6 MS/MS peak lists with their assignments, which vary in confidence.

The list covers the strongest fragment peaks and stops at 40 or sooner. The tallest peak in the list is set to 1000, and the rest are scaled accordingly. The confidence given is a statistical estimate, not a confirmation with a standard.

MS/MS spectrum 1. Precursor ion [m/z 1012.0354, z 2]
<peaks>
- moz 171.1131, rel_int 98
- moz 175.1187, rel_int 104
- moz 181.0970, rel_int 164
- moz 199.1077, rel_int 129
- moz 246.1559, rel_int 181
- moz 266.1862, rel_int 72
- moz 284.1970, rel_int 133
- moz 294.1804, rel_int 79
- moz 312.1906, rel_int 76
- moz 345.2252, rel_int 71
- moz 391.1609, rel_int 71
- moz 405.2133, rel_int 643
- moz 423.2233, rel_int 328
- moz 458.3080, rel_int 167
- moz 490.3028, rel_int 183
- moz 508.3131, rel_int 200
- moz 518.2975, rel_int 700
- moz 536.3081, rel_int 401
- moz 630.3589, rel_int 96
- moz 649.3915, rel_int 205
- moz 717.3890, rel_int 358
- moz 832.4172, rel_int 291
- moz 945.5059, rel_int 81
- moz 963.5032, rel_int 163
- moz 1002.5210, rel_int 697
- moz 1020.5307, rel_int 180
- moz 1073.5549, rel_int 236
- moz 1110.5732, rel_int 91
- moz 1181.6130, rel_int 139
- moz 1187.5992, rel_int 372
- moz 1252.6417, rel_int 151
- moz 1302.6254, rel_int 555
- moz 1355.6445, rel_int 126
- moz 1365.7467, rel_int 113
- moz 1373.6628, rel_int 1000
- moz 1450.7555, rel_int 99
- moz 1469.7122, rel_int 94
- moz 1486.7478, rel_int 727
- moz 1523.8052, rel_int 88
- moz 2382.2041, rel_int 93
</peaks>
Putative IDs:
- TGN[Deamidated]IISALAAFPLWYQTR [0.75]
Ion assignments:
<peaks>
- moz 171.1131, rel_int 98, ann ?
- moz 175.1187, rel_int 104, ann y1+
- moz 181.0970, rel_int 164, ann ?
- moz 199.1077, rel_int 129, ann ?
- moz 246.1559, rel_int 181, ann ?
- moz 266.1862, rel_int 72, ann ?
- moz 284.1970, rel_int 133, ann ?
- moz 294.1804, rel_int 79, ann ?
- moz 312.1906, rel_int 76, ann ?
- moz 345.2252, rel_int 71, ann ?
- moz 391.1609, rel_int 71, ann ?
- moz 405.2133, rel_int 643, ann ?
- moz 423.2233, rel_int 328, ann ?
- moz 458.3080, rel_int 167, ann ?
- moz 490.3028, rel_int 183, ann ?
- moz 508.3131, rel_int 200, ann ?
- moz 518.2975, rel_int 700, ann ?
- moz 536.3081, rel_int 401, ann ?
- moz 630.3589, rel_int 96, ann ?
- moz 649.3915, rel_int 205, ann ?
- moz 717.3890, rel_int 358, ann ?
- moz 832.4172, rel_int 291, ann ?
- moz 945.5059, rel_int 81, ann y7-H2O+
- moz 963.5032, rel_int 163, ann y7+
- moz 1002.5210, rel_int 697, ann ?
- moz 1020.5307, rel_int 180, ann ?
- moz 1073.5549, rel_int 236, ann ?
- moz 1110.5732, rel_int 91, ann y8+
- moz 1181.6130, rel_int 139, ann y9+
- moz 1187.5992, rel_int 372, ann ?
- moz 1252.6417, rel_int 151, ann y10+
- moz 1302.6254, rel_int 555, ann ?
- moz 1355.6445, rel_int 126, ann ?
- moz 1365.7467, rel_int 113, ann y11+
- moz 1373.6628, rel_int 1000, ann ?
- moz 1450.7555, rel_int 99, ann ?
- moz 1469.7122, rel_int 94, ann ?
- moz 1486.7478, rel_int 727, ann ?
- moz 1523.8052, rel_int 88, ann y13+
- moz 2382.2041, rel_int 93, ann ?
</peaks>

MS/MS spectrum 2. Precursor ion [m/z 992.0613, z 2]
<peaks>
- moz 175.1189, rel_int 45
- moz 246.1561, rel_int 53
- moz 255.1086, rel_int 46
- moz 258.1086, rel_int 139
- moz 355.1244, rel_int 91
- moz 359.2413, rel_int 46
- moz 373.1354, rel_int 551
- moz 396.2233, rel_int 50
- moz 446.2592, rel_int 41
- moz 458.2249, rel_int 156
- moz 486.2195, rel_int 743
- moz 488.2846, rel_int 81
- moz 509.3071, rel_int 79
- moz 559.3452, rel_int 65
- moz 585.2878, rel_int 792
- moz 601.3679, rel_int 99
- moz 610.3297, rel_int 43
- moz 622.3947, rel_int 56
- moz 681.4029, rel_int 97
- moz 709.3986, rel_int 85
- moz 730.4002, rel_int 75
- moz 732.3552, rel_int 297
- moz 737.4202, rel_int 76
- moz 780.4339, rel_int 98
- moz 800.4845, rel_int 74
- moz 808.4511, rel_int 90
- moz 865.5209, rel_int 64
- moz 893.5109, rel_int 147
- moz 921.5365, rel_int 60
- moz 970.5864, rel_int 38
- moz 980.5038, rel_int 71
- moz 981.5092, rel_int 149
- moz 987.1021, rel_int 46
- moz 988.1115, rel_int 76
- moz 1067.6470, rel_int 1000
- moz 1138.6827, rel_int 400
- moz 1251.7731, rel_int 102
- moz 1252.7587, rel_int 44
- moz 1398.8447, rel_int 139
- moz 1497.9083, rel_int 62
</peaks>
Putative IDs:
- [Formyl]-SAADIVFLAPGLGAIIDALK [0.85]
Theoretical neutral mass: 1982.1088 Da | Intensity explained: 74% | Backbone bonds with an ion: 11 of 19
Ion assignments:
<peaks>
- moz 175.1189, rel_int 45, ann ?
- moz 246.1561, rel_int 53, ann ?
- moz 255.1086, rel_int 46, ann ?
- moz 258.1086, rel_int 139, ann b3+
- moz 355.1244, rel_int 91, ann b4-H2O+
- moz 359.2413, rel_int 46, ann ?
- moz 373.1354, rel_int 551, ann b4+
- moz 396.2233, rel_int 50, ann PGLGA internal
- moz 446.2592, rel_int 41, ann y4+
- moz 458.2249, rel_int 156, ann a5+
- moz 486.2195, rel_int 743, ann b5+
- moz 488.2846, rel_int 81, ann ?
- moz 509.3071, rel_int 79, ann PGLGAI internal
- moz 559.3452, rel_int 65, ann y5+
- moz 585.2878, rel_int 792, ann b6+
- moz 601.3679, rel_int 99, ann ?
- moz 610.3297, rel_int 43, ann ?
- moz 622.3947, rel_int 56, ann ?
- moz 681.4029, rel_int 97, ann ?
- moz 709.3986, rel_int 85, ann ?
- moz 730.4002, rel_int 75, ann ?
- moz 732.3552, rel_int 297, ann b7+
- moz 737.4202, rel_int 76, ann ?
- moz 780.4339, rel_int 98, ann ?
- moz 800.4845, rel_int 74, ann y8+
- moz 808.4511, rel_int 90, ann ?
- moz 865.5209, rel_int 64, ann ?
- moz 893.5109, rel_int 147, ann ?
- moz 921.5365, rel_int 60, ann ?
- moz 970.5864, rel_int 38, ann y10+
- moz 980.5038, rel_int 71, ann ?
- moz 981.5092, rel_int 149, ann ?
- moz 987.1021, rel_int 46, ann ?
- moz 988.1115, rel_int 76, ann ?
- moz 1067.6470, rel_int 1000, ann y11+
- moz 1138.6827, rel_int 400, ann y12+
- moz 1251.7731, rel_int 102, ann y13+
- moz 1252.7587, rel_int 44, ann ?
- moz 1398.8447, rel_int 139, ann y14+
- moz 1497.9083, rel_int 62, ann y15+
</peaks>

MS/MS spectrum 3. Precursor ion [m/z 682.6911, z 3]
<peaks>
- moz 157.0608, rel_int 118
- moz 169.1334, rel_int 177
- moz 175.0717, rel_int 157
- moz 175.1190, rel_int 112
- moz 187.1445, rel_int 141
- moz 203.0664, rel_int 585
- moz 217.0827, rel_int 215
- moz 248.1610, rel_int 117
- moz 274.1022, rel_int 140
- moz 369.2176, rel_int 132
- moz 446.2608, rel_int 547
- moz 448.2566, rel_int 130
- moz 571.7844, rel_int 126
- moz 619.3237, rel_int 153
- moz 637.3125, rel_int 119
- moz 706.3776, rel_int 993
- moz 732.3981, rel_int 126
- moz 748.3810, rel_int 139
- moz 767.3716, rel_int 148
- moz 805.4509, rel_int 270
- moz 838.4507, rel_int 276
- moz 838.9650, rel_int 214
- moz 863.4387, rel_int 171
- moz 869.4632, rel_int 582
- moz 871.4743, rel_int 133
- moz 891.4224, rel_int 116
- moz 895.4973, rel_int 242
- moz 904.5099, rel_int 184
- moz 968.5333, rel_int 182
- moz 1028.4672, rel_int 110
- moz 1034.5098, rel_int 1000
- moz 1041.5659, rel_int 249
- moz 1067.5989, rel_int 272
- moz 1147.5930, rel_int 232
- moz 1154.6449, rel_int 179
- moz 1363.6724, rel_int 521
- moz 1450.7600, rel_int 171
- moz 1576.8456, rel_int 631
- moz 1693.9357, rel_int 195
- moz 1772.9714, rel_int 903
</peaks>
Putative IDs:
- SDAPVGEHVIHVVPYPTTK [0.99]
Theoretical neutral mass: 2045.0582 Da | Intensity explained: 49% | Backbone bonds with an ion: 11 of 18
Ion assignments:
<peaks>
- moz 157.0608, rel_int 118, ann ?
- moz 169.1334, rel_int 177, ann ?
- moz 175.0717, rel_int 157, ann a2+
- moz 175.1190, rel_int 112, ann ?
- moz 187.1445, rel_int 141, ann ?
- moz 203.0664, rel_int 585, ann b2+
- moz 217.0827, rel_int 215, ann ?
- moz 248.1610, rel_int 117, ann y2+
- moz 274.1022, rel_int 140, ann b3+
- moz 369.2176, rel_int 132, ann ?
- moz 446.2608, rel_int 547, ann y4+
- moz 448.2566, rel_int 130, ann ?
- moz 571.7844, rel_int 126, ann b11++
- moz 619.3237, rel_int 153, ann PVGEHV internal
- moz 637.3125, rel_int 119, ann ?
- moz 706.3776, rel_int 993, ann y6+
- moz 732.3981, rel_int 126, ann ?
- moz 748.3810, rel_int 139, ann ?
- moz 767.3716, rel_int 148, ann ?
- moz 805.4509, rel_int 270, ann y7+
- moz 838.4507, rel_int 276, ann y15++
- moz 838.9650, rel_int 214, ann ?
- moz 863.4387, rel_int 171, ann ?
- moz 869.4632, rel_int 582, ann ?
- moz 871.4743, rel_int 133, ann ?
- moz 891.4224, rel_int 116, ann ?
- moz 895.4973, rel_int 242, ann ?
- moz 904.5099, rel_int 184, ann y8+
- moz 968.5333, rel_int 182, ann ?
- moz 1028.4672, rel_int 110, ann ?
- moz 1034.5098, rel_int 1000, ann ?
- moz 1041.5659, rel_int 249, ann y9+
- moz 1067.5989, rel_int 272, ann ?
- moz 1147.5930, rel_int 232, ann ?
- moz 1154.6449, rel_int 179, ann y10+
- moz 1363.6724, rel_int 521, ann ?
- moz 1450.7600, rel_int 171, ann ?
- moz 1576.8456, rel_int 631, ann y14+
- moz 1693.9357, rel_int 195, ann ?
- moz 1772.9714, rel_int 903, ann y16+
</peaks>

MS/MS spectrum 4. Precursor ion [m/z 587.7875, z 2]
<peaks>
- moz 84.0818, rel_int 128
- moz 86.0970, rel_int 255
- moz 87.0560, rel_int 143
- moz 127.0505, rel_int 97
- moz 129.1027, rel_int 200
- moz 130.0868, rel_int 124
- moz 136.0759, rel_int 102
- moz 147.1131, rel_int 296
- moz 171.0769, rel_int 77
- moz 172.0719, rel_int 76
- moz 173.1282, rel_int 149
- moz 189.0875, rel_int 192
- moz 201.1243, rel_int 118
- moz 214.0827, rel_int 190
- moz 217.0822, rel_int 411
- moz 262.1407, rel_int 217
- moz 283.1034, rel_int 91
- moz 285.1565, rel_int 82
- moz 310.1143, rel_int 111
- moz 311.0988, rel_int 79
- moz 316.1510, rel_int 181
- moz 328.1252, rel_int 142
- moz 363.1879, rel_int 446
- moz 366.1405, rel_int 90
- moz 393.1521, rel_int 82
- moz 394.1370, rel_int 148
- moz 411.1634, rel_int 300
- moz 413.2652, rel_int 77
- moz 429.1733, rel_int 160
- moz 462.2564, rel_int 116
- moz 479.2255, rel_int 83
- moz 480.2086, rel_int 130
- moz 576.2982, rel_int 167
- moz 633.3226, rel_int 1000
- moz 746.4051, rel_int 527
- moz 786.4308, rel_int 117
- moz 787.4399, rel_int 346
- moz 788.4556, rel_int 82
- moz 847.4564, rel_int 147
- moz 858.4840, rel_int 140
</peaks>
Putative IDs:
- [Formyl]-ANNTLGNVTDK [0.85]
Theoretical neutral mass: 1173.5626 Da | Intensity explained: 78% | Backbone bonds with an ion: 9 of 10
Ion assignments:
<peaks>
- moz 84.0818, rel_int 128, ann Imm-K-NH3
- moz 86.0970, rel_int 255, ann Imm-L/I
- moz 87.0560, rel_int 143, ann Imm-N
- moz 127.0505, rel_int 97, ann ?
- moz 129.1027, rel_int 200, ann y1-H2O+
- moz 130.0868, rel_int 124, ann y1-NH3+
- moz 136.0759, rel_int 102, ann ?
- moz 147.1131, rel_int 296, ann y1+
- moz 171.0769, rel_int 77, ann ?
- moz 172.0719, rel_int 76, ann GN internal
- moz 173.1282, rel_int 149, ann VT-CO internal
- moz 189.0875, rel_int 192, ann TD-CO internal
- moz 201.1243, rel_int 118, ann VT internal
- moz 214.0827, rel_int 190, ann b2+
- moz 217.0822, rel_int 411, ann TD internal
- moz 262.1407, rel_int 217, ann y2+
- moz 283.1034, rel_int 91, ann ?
- moz 285.1565, rel_int 82, ann LGN internal
- moz 310.1143, rel_int 111, ann b3-H2O+
- moz 311.0988, rel_int 79, ann b3-NH3+
- moz 316.1510, rel_int 181, ann VTD internal
- moz 328.1252, rel_int 142, ann b3+
- moz 363.1879, rel_int 446, ann y3+
- moz 366.1405, rel_int 90, ann ?
- moz 393.1521, rel_int 82, ann ?
- moz 394.1370, rel_int 148, ann ?
- moz 411.1634, rel_int 300, ann b4-H2O+
- moz 413.2652, rel_int 77, ann ?
- moz 429.1733, rel_int 160, ann b4+
- moz 462.2564, rel_int 116, ann y4+
- moz 479.2255, rel_int 83, ann ?
- moz 480.2086, rel_int 130, ann ?
- moz 576.2982, rel_int 167, ann y5+
- moz 633.3226, rel_int 1000, ann y6+
- moz 746.4051, rel_int 527, ann y7+
- moz 786.4308, rel_int 117, ann ?
- moz 787.4399, rel_int 346, ann ?
- moz 788.4556, rel_int 82, ann ?
- moz 847.4564, rel_int 147, ann y8+
- moz 858.4840, rel_int 140, ann ?
</peaks>

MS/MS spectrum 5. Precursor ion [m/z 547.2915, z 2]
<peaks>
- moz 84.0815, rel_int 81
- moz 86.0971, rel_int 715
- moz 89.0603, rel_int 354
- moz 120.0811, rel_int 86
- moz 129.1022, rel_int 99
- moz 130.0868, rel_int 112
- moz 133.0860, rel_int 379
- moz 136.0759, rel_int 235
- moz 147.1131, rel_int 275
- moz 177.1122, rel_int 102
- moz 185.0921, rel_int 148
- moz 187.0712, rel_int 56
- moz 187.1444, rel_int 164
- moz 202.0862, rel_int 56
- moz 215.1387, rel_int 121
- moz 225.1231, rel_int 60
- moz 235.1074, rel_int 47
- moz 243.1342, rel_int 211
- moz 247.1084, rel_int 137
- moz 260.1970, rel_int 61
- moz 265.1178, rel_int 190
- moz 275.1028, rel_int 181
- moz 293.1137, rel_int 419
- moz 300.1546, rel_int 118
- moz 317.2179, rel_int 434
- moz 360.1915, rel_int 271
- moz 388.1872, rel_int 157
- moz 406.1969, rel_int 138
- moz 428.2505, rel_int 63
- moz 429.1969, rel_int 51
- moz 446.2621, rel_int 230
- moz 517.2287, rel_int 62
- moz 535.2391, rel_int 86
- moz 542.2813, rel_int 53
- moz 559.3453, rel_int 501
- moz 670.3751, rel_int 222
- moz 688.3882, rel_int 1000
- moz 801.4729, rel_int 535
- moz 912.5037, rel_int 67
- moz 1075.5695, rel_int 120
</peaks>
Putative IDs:
- [Formyl]-YTLELEGLK [0.60]
- YT[Formyl]LELEGLK [0.30]
The site of the modification is ambiguous.
Ion assignments, assuming the first:
<peaks>
- moz 84.0815, rel_int 81, ann Imm-K-NH3
- moz 86.0971, rel_int 715, ann Imm-L/I
- moz 89.0603, rel_int 354, ann ?
- moz 120.0811, rel_int 86, ann ?
- moz 129.1022, rel_int 99, ann y1-H2O+
- moz 130.0868, rel_int 112, ann y1-NH3+
- moz 133.0860, rel_int 379, ann ?
- moz 136.0759, rel_int 235, ann Imm-Y
- moz 147.1131, rel_int 275, ann y1+
- moz 177.1122, rel_int 102, ann ?
- moz 185.0921, rel_int 148, ann ?
- moz 187.0712, rel_int 56, ann EG internal
- moz 187.1444, rel_int 164, ann TL-CO internal
- moz 202.0862, rel_int 56, ann ?
- moz 215.1387, rel_int 121, ann TL internal
- moz 225.1231, rel_int 60, ann LE-H2O internal
- moz 235.1074, rel_int 47, ann ?
- moz 243.1342, rel_int 211, ann LE internal
- moz 247.1084, rel_int 137, ann ?
- moz 260.1970, rel_int 61, ann y2+
- moz 265.1178, rel_int 190, ann a2+
- moz 275.1028, rel_int 181, ann b2-H2O+
- moz 293.1137, rel_int 419, ann b2+
- moz 300.1546, rel_int 118, ann LEG internal
- moz 317.2179, rel_int 434, ann y3+
- moz 360.1915, rel_int 271, ann ?
- moz 388.1872, rel_int 157, ann b3-H2O+
- moz 406.1969, rel_int 138, ann b3+
- moz 428.2505, rel_int 63, ann y4-H2O+
- moz 429.1969, rel_int 51, ann ELEG internal
- moz 446.2621, rel_int 230, ann y4+
- moz 517.2287, rel_int 62, ann b4-H2O+
- moz 535.2391, rel_int 86, ann b4+
- moz 542.2813, rel_int 53, ann ?
- moz 559.3453, rel_int 501, ann y5+
- moz 670.3751, rel_int 222, ann y6-H2O+
- moz 688.3882, rel_int 1000, ann y6+
- moz 801.4729, rel_int 535, ann y7+
- moz 912.5037, rel_int 67, ann ?
- moz 1075.5695, rel_int 120, ann ?
</peaks>

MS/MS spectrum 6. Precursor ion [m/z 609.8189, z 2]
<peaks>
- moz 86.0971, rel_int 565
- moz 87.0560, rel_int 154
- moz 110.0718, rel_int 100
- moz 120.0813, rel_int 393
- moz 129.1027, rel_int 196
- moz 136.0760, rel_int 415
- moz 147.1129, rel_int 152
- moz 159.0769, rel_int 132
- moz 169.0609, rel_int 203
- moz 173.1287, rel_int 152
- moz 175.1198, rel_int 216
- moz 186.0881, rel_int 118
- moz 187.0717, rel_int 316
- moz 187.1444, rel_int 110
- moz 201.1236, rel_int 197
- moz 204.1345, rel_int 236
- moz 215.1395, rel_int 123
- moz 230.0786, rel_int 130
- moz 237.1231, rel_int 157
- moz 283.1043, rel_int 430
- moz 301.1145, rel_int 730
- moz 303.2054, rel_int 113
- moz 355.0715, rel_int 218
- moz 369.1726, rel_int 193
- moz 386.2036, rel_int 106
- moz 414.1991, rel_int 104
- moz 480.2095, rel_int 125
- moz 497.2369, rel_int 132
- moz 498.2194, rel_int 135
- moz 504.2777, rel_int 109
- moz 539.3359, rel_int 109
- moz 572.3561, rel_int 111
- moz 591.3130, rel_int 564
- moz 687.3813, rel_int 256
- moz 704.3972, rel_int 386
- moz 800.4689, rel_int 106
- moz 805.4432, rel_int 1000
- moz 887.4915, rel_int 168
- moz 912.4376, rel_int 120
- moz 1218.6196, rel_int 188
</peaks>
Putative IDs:
- [Formyl]-SANITISNSVGK [0.65]
- S[Formyl]ANITISNSVGK [0.20]
The site of the modification is ambiguous.
Ion assignments, assuming the first:
<peaks>
- moz 86.0971, rel_int 565, ann Imm-L/I
- moz 87.0560, rel_int 154, ann Imm-N
- moz 110.0718, rel_int 100, ann ?
- moz 120.0813, rel_int 393, ann ?
- moz 129.1027, rel_int 196, ann y1-H2O+
- moz 136.0760, rel_int 415, ann ?
- moz 147.1129, rel_int 152, ann y1+
- moz 159.0769, rel_int 132, ann a2+
- moz 169.0609, rel_int 203, ann b2-H2O+
- moz 173.1287, rel_int 152, ann IS-CO internal
- moz 175.1198, rel_int 216, ann ?
- moz 186.0881, rel_int 118, ann AN internal
- moz 187.0717, rel_int 316, ann b2+
- moz 187.1444, rel_int 110, ann IT-CO internal
- moz 201.1236, rel_int 197, ann IS internal
- moz 204.1345, rel_int 236, ann y2+
- moz 215.1395, rel_int 123, ann IT internal
- moz 230.0786, rel_int 130, ann ?
- moz 237.1231, rel_int 157, ann ?
- moz 283.1043, rel_int 430, ann b3-H2O+
- moz 301.1145, rel_int 730, ann b3+
- moz 303.2054, rel_int 113, ann y3+
- moz 355.0715, rel_int 218, ann ?
- moz 369.1726, rel_int 193, ann ?
- moz 386.2036, rel_int 106, ann a4+
- moz 414.1991, rel_int 104, ann b4+
- moz 480.2095, rel_int 125, ann ?
- moz 497.2369, rel_int 132, ann b5-H2O+
- moz 498.2194, rel_int 135, ann b5-NH3+
- moz 504.2777, rel_int 109, ann y5+
- moz 539.3359, rel_int 109, ann ?
- moz 572.3561, rel_int 111, ann ?
- moz 591.3130, rel_int 564, ann y6+
- moz 687.3813, rel_int 256, ann ?
- moz 704.3972, rel_int 386, ann y7+
- moz 800.4689, rel_int 106, ann ?
- moz 805.4432, rel_int 1000, ann y8+
- moz 887.4915, rel_int 168, ann ?
- moz 912.4376, rel_int 120, ann ?
- moz 1218.6196, rel_int 188, ann ?
</peaks>

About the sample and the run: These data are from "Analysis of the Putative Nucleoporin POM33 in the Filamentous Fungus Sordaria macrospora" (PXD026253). The biological source of the sample is Sordaria macrospora. Enzyme: trypsin. Spectra were acquired on Q Exactive HF. Where isotope peaks gave a fragment's charge, it was converted to its singly charged m/z.